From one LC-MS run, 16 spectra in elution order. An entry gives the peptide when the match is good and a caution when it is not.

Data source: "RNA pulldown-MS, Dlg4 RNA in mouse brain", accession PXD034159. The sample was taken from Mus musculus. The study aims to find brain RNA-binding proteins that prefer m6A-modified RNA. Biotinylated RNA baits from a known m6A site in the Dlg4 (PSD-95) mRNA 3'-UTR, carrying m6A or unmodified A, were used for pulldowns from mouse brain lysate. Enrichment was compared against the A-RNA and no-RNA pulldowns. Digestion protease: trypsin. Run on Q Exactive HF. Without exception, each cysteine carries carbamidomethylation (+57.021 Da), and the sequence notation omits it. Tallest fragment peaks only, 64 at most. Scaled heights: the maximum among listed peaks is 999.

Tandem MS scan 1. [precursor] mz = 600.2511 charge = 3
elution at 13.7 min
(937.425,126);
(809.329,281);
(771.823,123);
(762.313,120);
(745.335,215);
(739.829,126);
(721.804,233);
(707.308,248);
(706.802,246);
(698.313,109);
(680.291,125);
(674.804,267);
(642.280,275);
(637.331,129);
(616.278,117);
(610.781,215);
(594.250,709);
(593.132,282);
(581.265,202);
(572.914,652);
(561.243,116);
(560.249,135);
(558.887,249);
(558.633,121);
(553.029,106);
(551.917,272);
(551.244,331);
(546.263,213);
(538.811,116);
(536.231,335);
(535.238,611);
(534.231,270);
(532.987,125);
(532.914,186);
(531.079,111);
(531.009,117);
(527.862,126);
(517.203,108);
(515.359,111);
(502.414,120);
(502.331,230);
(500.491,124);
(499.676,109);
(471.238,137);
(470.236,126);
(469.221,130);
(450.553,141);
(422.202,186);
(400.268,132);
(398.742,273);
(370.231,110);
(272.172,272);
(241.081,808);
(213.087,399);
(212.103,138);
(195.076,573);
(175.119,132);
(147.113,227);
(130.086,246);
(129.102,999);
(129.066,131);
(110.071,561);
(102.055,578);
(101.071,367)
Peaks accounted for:
147.113 → y1 +K
422.202 → y3 +M(+15.99)Q
551.244 → y4 +E
680.291 → y5 +E
809.329 → y6 +E
937.425 → y7 +K
469.221 → y7++
642.280 → y10++ +M(+15.99)QA
706.802 → y11++ +E
129.102 → y1-H2O
130.086 → y1-NH3
534.231 → y4-NH3
745.335 → y6-CH4SO
560.249 → y9-NH3++
674.804 → y11-CH4SO++
762.313 → y12-H2O++
241.081 → b2-NH3
101.071 → a1
594.250 → prec-H2O+++
102.055 → imm(E)
707.308 → y11++ iso1
Proposed peptide: QEEEM(+15.99)QAKEEEM(+15.99)QK
P(correct): 99%
Next best: none close
Modified residues: oxidation on M5 and oxidation on M12; Calculated monoisotopic mass: 1797.7397 Da; Explained intensity: 44%; Bond coverage: 8 of 13; Taxon: Mus musculus

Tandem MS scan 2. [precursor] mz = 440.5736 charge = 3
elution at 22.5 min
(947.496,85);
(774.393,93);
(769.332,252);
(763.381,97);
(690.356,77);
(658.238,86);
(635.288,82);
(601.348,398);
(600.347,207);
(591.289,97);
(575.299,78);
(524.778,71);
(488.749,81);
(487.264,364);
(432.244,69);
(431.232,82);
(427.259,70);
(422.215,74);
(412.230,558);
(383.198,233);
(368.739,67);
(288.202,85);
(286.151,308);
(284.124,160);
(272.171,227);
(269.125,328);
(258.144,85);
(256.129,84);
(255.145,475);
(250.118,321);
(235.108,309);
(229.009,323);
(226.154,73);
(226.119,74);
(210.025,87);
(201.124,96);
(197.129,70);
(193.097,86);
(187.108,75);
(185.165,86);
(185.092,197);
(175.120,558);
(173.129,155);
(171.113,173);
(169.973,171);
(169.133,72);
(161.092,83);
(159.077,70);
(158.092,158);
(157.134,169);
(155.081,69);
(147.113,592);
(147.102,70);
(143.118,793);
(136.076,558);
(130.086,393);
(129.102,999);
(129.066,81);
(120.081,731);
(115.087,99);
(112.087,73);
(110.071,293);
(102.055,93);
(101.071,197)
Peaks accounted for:
147.113 → y1 +K
635.288 → y5
763.381 → y6 +K
947.496 → y8 +AL
524.778 → y9++ +T
575.299 → y10++ +T
171.113 → b2 +AV
129.102 → y1-H2O
130.086 → y1-NH3
258.144 → y2-H2O
143.118 → a2
102.055 → imm(E)
Proposed peptide: AVTTALKEETEK
P(correct): 99%
Next best: none close
Modified residues: none; Calculated monoisotopic mass: 1318.6980 Da; Explained intensity: 26%; Bond coverage: 6 of 11; Taxon: Mus musculus

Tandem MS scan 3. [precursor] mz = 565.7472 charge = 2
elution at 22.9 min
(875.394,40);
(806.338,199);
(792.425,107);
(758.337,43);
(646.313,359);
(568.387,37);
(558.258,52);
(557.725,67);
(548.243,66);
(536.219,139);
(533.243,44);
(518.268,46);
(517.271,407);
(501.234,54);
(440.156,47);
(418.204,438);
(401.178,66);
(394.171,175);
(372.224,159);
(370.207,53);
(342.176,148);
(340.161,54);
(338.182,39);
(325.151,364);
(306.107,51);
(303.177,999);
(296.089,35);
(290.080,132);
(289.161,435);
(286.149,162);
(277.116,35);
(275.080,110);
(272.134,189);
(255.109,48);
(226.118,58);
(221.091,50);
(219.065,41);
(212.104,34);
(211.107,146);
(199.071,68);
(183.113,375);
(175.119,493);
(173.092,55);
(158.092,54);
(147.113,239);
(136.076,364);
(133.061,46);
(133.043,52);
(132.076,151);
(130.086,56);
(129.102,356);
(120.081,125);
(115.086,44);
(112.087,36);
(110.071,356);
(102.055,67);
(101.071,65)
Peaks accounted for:
175.119 → y1 +R
303.177 → y2 +Q
418.204 → y3 +D
517.271 → y4 +V
646.313 → y5 +E
806.338 → y6 +C
211.107 → b2 +(-17.03)-QV
325.151 → b3 +N
158.092 → y1-NH3
286.149 → y2-NH3
401.178 → y3-NH3
501.234 → y8-H2O++
183.113 → a2
275.080 → int NC
290.080 → int CE
101.071 → imm(Q)
102.055 → imm(E)
112.087 → imm(R-NH3)
133.043 → imm(C(cam))
Proposed peptide: (-17.03)-QVNCEVDQR
P(correct): 99%
Next best: none close
Modified residues: cyclisation to pyroglutamate on the N-terminus; Calculated monoisotopic mass: 1129.4822 Da; Explained intensity: 52%; Bond coverage: 7 of 8; Taxon: Mus musculus

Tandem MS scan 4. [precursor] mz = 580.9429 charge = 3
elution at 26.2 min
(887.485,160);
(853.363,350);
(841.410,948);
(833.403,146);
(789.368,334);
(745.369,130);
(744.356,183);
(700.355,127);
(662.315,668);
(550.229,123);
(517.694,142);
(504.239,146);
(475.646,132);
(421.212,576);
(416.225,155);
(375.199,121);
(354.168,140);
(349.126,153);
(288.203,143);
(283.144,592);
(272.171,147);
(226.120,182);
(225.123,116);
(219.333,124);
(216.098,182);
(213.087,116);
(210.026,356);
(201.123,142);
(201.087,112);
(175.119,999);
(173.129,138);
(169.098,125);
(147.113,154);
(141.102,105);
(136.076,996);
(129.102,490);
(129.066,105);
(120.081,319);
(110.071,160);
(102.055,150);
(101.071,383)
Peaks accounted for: no ion series assigned
Proposed peptide: unidentified

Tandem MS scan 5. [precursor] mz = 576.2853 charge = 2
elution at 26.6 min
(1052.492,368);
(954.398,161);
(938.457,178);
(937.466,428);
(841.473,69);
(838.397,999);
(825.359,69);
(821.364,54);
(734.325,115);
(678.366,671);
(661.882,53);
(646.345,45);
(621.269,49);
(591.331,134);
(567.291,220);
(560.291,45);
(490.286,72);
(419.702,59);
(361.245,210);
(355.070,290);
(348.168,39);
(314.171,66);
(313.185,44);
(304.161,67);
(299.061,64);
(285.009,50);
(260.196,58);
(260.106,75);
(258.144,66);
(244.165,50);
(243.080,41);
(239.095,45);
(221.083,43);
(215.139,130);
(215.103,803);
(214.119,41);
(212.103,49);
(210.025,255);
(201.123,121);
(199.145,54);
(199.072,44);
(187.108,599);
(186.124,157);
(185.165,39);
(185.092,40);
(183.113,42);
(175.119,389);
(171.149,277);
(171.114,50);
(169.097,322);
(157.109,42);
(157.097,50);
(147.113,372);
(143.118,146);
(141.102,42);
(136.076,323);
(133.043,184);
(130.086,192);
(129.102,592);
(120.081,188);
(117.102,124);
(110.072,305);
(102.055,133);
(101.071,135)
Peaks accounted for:
147.113 → y1 +K
260.196 → y2 +L
361.245 → y3 +T
490.286 → y4 +E
591.331 → y5 +T
678.366 → y6 +S
838.397 → y7 +C
419.702 → y7++
937.466 → y8 +V
1052.492 → y9 +D
215.103 → b2 +VD
314.171 → b3 +V
129.102 → y1-H2O
130.086 → y1-NH3
821.364 → y7-NH3
187.108 → a2
215.139 → int TL
260.106 → int VC
102.055 → imm(E)
133.043 → imm(C(cam))
Proposed peptide: VDVCSTETLK
P(correct): 99%
Next best: none close
Modified residues: only the fixed ones; Calculated monoisotopic mass: 1150.5540 Da; Explained intensity: 55%; Bond coverage: 9 of 9; Taxon: Mus musculus

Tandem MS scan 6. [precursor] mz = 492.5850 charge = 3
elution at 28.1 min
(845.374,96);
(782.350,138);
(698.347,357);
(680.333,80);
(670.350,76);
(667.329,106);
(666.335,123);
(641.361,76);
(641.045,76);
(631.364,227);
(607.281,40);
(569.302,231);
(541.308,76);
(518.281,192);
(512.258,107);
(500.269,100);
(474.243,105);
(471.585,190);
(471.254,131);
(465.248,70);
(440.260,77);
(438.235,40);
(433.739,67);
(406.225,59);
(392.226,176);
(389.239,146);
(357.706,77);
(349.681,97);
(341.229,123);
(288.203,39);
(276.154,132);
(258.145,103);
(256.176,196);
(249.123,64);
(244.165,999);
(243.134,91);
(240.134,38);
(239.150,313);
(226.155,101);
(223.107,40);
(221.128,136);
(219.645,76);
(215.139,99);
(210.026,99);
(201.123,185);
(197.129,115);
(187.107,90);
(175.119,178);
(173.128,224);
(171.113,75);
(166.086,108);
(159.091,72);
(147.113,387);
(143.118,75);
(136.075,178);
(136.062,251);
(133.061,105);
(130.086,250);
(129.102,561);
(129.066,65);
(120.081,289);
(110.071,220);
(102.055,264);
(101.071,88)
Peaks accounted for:
147.113 → y1 +K
276.154 → y2 +E
389.239 → y3 +L
518.281 → y4 +E
631.364 → y5 +I
256.176 → b2 +VR
440.260 → b4 +PS
569.302 → b5 +E
698.347 → b6 +E
845.374 → b7 +M(+15.99)
129.102 → y1-H2O
130.086 → y1-NH3
258.145 → y2-H2O
500.269 → y4-H2O
239.150 → b2-NH3
680.333 → b6-H2O
541.308 → a5
670.350 → a6
471.254 → prec-CH4SO+++
102.055 → imm(E)
471.585 → prec-CH4SO+++ iso1
Proposed peptide: VRPSEEM(+15.99)IELEK
P(correct): 99%
Next best: none close
Modified residues: oxidation on M7; Calculated monoisotopic mass: 1474.7337 Da; Explained intensity: 43%; Bond coverage: 9 of 11; Taxon: Mus musculus

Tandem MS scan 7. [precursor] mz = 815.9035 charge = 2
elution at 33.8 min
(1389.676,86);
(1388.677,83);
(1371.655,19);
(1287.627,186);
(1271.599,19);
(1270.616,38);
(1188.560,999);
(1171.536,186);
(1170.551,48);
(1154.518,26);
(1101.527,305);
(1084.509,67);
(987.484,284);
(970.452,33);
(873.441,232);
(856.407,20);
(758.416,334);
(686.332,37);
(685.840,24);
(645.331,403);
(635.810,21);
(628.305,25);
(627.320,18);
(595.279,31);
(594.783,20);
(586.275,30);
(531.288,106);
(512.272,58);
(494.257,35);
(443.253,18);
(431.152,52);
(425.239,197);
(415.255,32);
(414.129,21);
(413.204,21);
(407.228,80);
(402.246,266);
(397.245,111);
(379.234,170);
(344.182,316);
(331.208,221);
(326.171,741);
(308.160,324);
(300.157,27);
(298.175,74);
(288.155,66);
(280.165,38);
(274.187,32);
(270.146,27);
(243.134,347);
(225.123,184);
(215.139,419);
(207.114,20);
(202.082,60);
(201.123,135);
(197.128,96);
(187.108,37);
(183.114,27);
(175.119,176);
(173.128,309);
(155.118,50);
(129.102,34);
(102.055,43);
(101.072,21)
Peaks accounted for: no ion series assigned
Proposed peptide: no peptide assigned

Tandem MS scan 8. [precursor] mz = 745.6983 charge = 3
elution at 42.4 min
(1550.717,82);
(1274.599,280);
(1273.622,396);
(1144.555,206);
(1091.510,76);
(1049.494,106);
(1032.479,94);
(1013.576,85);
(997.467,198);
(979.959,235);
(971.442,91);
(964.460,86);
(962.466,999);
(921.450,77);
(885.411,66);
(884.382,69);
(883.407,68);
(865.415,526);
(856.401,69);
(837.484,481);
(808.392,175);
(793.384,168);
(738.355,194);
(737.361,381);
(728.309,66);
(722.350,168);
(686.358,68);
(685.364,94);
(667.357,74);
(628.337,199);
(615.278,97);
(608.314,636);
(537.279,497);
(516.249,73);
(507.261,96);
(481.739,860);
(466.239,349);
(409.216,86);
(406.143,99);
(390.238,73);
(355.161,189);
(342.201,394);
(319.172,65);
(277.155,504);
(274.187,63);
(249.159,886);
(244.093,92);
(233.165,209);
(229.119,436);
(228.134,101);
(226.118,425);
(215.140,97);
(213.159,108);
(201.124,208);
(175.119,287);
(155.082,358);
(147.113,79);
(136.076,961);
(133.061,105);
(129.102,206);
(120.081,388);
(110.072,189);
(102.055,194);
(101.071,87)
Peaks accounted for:
175.119 → y1 +R
319.172 → y3 +SG
466.239 → y4 +F
537.279 → y5 +A
608.314 → y6 +A
737.361 → y7 +E
808.392 → y8 +A
865.415 → y9 +G
962.466 → y10 +P
481.739 → y10++
1091.510 → y11 +E
1550.717 → y15
979.959 → y19++
277.155 → b2 +LY
390.238 → b3 +L
685.364 → b6 +ASH
1273.622 → b11
667.357 → b6-H2O
249.159 → a2
155.082 → int PG
226.118 → int PQ
355.161 → int AEPG
409.216 → int LASH
101.071 → imm(Q)
102.055 → imm(E)
110.072 → imm(H)
120.081 → imm(F)
136.076 → imm(Y)
Proposed peptide: LYLASHPQYAEPGAEAAFSGR
P(correct): 99%
Next best: none close
Modified residues: none; Calculated monoisotopic mass: 2234.0756 Da; Explained intensity: 66%; Bond coverage: 13 of 20; Taxon: Mus musculus

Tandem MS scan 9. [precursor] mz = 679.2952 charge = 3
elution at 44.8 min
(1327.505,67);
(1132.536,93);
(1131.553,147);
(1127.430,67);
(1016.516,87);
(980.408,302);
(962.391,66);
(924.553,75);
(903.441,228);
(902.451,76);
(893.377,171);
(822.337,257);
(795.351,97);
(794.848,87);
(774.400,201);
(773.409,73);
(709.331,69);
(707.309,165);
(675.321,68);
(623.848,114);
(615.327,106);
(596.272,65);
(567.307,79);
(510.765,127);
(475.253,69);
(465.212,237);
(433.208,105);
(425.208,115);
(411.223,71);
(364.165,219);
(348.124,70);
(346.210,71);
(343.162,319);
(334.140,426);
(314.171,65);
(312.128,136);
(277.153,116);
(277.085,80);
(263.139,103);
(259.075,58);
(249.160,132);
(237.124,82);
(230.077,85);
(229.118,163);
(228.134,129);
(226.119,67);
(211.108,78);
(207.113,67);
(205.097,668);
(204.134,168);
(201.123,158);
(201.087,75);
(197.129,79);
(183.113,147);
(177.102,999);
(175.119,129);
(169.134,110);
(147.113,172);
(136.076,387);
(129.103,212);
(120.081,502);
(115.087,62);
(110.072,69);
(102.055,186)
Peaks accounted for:
147.113 → y1 +K
204.134 → y2 +G
364.165 → y3 +C
465.212 → y4 +T
707.309 → y6 +NQ
822.337 → y7 +D
893.377 → y8 +A
980.408 → y9 +S
205.097 → b2 +GF
334.140 → b3 +E
433.208 → b4 +V
596.272 → b5 +Y
129.103 → y1-H2O
962.391 → y9-H2O
177.102 → a2
201.087 → int AE
201.123 → int EV-CO
211.108 → int EV-H2O
229.118 → int EV
230.077 → int DN
249.160 → int YL-CO
259.075 → int EM(+15.99)-H2O
263.139 → int VY
277.085 → int EM(+15.99)
277.153 → int YL
314.171 → int LAE
348.124 → int AEM(+15.99)
102.055 → imm(E)
120.081 → imm(F)
136.076 → imm(Y)
Proposed peptide: GFEVYLAEM(+15.99)SADNQTCGK
P(correct): 99%
Next best: none close
Modified residues: oxidation on M9; Calculated monoisotopic mass: 2034.8663 Da; Explained intensity: 64%; Bond coverage: 12 of 17; Taxon: Mus musculus

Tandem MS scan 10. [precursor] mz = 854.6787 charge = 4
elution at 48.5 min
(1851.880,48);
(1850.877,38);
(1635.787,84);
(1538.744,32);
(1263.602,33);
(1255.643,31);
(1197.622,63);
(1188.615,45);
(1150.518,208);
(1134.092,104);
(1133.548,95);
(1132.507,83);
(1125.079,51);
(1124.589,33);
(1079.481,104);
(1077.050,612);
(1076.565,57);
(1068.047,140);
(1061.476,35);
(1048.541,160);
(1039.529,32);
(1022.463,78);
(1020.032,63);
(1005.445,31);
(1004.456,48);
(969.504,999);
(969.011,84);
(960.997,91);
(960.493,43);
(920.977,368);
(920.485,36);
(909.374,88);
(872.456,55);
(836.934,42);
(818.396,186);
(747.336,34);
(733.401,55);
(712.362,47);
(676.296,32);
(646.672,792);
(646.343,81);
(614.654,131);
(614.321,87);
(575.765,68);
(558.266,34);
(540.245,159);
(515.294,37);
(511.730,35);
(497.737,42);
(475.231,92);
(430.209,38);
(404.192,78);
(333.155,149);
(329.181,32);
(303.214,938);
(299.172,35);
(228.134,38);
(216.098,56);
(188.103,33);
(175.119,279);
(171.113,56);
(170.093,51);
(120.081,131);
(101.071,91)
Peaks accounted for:
175.119 → y1 +R
303.214 → y2 +K
920.485 → y17++
969.011 → y18++ +P
646.343 → y18+++
1076.565 → y21++ +GGT
333.155 → b3 +FGQ
404.192 → b4 +A
475.231 → b5 +A
909.374 → b9
1022.463 → b10 +I
1079.481 → b11 +G
1150.518 → b12 +A
1263.602 → b13 +I
960.493 → y18-NH3++
1039.529 → y20-NH3++
1068.047 → y21-NH3++
1124.589 → y22-NH3++
1188.615 → y24-NH3++
558.266 → b6-H2O
1004.456 → b10-H2O
1061.476 → b11-H2O
1132.507 → b12-H2O
216.098 → int GGT
228.134 → int GIG
299.172 → int GIGA
329.181 → int IGGT
430.209 → int PAFN
101.071 → imm(Q)
120.081 → imm(F)
960.997 → y18-NH3++ iso1
969.504 → y18++ iso1
Proposed peptide: FGQAATM(+15.99)EGIGAIGGTPPAFNRPAPGAEFAPNKR with an M+1 precursor
P(correct): 90%
Next best: none close
Modified residues: oxidation on M7; Calculated monoisotopic mass: 3413.6939 Da; Explained intensity: 54%; Bond coverage: 12 of 33

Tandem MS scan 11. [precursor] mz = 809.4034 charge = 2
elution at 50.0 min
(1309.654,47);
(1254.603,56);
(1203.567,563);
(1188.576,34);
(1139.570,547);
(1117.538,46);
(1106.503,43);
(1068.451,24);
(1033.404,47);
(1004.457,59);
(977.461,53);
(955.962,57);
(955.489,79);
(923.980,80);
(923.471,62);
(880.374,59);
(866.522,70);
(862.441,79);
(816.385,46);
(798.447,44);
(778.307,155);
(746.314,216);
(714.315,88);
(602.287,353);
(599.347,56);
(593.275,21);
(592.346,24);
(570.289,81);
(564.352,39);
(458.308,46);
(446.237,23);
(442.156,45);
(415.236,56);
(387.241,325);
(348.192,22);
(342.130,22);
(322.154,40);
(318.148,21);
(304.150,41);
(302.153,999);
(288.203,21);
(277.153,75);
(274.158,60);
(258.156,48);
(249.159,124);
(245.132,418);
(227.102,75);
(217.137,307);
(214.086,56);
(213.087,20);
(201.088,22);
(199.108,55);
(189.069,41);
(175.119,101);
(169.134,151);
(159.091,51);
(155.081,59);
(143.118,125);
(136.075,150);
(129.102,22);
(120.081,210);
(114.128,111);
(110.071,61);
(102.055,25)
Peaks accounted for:
175.119 → y1 +R
288.203 → y2 +L
458.308 → y4 +GL
862.441 → y7 +EQM(+15.99)
1106.503 → y9 +ED
1203.567 → y10 +P
602.287 → y10++
245.132 → b2 +IM
302.153 → b3 +G
415.236 → b4 +I
798.447 → y7-CH4SO
1139.570 → y10-CH4SO
570.289 → y10-CH4SO++
593.275 → y10-H2O++
217.137 → a2
274.158 → a3
387.241 → a4
189.069 → int MG
199.108 → int PE-CO
227.102 → int PE
318.148 → int M(+15.99)GL
342.130 → int PED
102.055 → imm(E)
Proposed peptide: IMGIPEDEQM(+15.99)GLLR
P(correct): 99%
Next best: none close
Modified residues: oxidation on M10; Calculated monoisotopic mass: 1616.7902 Da; Explained intensity: 60%; Bond coverage: 8 of 13; Taxon: Mus musculus

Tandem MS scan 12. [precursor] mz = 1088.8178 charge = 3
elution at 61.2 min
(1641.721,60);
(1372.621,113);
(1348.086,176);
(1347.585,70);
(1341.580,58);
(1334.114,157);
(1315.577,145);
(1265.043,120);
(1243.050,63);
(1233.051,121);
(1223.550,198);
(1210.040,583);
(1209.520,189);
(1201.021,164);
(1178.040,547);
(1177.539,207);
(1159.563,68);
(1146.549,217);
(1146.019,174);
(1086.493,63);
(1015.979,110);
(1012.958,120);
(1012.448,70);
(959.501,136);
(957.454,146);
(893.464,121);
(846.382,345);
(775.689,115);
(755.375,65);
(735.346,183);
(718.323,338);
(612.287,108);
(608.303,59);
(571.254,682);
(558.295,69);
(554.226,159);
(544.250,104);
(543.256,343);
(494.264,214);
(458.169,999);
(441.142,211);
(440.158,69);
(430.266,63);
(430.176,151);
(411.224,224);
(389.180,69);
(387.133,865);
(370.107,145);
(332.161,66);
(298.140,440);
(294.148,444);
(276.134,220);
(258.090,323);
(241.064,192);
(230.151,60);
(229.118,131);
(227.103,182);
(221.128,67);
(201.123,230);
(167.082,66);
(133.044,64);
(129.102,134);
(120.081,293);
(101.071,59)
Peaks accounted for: no ion series assigned
Proposed peptide: no reliable match

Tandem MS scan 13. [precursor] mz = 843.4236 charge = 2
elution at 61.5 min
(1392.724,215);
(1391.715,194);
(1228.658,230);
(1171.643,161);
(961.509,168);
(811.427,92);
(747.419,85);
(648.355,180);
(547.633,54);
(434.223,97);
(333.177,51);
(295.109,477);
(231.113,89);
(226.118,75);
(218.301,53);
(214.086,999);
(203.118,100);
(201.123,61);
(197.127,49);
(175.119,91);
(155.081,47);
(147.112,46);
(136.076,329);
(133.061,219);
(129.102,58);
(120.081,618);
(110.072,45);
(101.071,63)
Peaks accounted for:
147.112 → y1 +K
333.177 → y3 +GE
434.223 → y4 +T
648.355 → y6 +TL
747.419 → y7 +V
961.509 → y9 +DV
1171.643 → y11 +PL
1228.658 → y12 +G
1391.715 → y13 +Y
295.109 → b2 +FM(+15.99)
129.102 → y1-H2O
231.113 → b2-CH4SO
811.427 → prec-CH4SO++
155.081 → int GP
201.123 → int VT
120.081 → imm(F)
136.076 → imm(Y)
1392.724 → y13 iso1
Proposed peptide: FM(+15.99)YGPLDVVTLTGEK
P(correct): 99%
Next best: none close
Modified residues: oxidation on M2; Calculated monoisotopic mass: 1684.8382 Da; Explained intensity: 65%; Bond coverage: 9 of 14; Taxon: Mus musculus

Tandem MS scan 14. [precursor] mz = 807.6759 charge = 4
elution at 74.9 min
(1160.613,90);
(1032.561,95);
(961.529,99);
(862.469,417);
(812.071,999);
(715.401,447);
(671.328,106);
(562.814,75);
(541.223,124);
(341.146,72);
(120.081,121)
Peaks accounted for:
715.401 → y7
862.469 → y8 +F
961.529 → y9 +V
1032.561 → y10 +A
1160.613 → y11 +Q
671.328 → b6
541.223 → b5-NH3
120.081 → imm(F)
Proposed peptide: QDSNLIGPEGGVLSSTVVSQVQAVFPEGALTK
P(correct): 60%
Next best: none close

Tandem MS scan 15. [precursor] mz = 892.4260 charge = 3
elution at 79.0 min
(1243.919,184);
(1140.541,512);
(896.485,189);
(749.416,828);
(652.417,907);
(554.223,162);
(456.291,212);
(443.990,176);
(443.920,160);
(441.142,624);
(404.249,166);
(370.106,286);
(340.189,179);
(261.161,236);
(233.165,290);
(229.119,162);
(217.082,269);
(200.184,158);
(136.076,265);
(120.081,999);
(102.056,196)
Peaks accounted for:
404.249 → y4
749.416 → y7 +PTF
896.485 → y8 +F
217.082 → b2 +ES
102.056 → a1
229.119 → int ID
120.081 → imm(F)
Proposed peptide: ESETFSDSSPIEIIDEFPTFVSAK
P(correct): 60%
Next best: none close

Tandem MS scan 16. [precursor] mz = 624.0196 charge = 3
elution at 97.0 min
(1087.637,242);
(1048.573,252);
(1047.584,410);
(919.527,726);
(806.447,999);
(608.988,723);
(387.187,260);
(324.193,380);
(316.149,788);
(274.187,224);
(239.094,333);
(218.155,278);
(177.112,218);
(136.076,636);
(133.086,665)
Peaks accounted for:
274.187 → y2 +VR
806.447 → y6
919.527 → y7 +I
1047.584 → y8 +Q
324.193 → b3 +(-17.03)-QVL
316.149 → int LSD
387.187 → int SDLA
136.076 → imm(Y)
Proposed peptide: (-17.03)-QVLSDLAIQIYQQLVR
P(correct): 90%
Next best: none close
Modified residues: cyclisation to pyroglutamate on the N-terminus; Calculated monoisotopic mass: 1869.0360 Da; Explained intensity: 62%; Bond coverage: 5 of 15; Taxon: Mus musculus